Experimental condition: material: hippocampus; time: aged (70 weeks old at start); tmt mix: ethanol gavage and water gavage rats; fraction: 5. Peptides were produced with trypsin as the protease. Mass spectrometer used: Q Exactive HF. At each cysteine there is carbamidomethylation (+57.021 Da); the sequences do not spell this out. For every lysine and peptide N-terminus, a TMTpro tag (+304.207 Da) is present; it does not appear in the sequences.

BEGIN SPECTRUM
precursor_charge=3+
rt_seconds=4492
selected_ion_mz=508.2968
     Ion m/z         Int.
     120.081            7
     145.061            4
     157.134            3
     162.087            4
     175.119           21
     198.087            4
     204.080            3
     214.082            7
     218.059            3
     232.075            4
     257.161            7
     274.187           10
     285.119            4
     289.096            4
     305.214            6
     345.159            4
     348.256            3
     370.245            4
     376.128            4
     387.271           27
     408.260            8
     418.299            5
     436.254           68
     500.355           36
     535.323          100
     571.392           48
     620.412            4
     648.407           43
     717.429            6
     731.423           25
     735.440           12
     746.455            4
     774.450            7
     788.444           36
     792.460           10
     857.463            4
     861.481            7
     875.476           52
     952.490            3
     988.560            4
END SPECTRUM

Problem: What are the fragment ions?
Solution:
mz,ion
145.061,int SG
175.119,y1
204.080,int CA-CO
218.059,int GC
232.075,int CA
257.161,y2-NH3
274.187,y2
289.096,int GCA
305.214,cleaved tag
345.159,int CAI
370.245,y3-NH3
376.128,int SGCA
387.271,y3
408.260,a1
436.254,b1
500.355,y4
535.323,b2
571.392,y5
620.412,a3
648.407,b3
717.429,b4-H2O
731.423,y6
735.440,b4
774.450,b5-H2O
788.444,y7
792.460,b5
857.463,y8-H2O
875.476,y8
952.490,b6
988.560,y9

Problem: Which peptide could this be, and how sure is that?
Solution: {"MVLSGCAIIVR": "99%"}

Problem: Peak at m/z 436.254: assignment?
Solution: The peak at m/z 436.254 is the ion b1, which here means the first residue (M), charge 1+.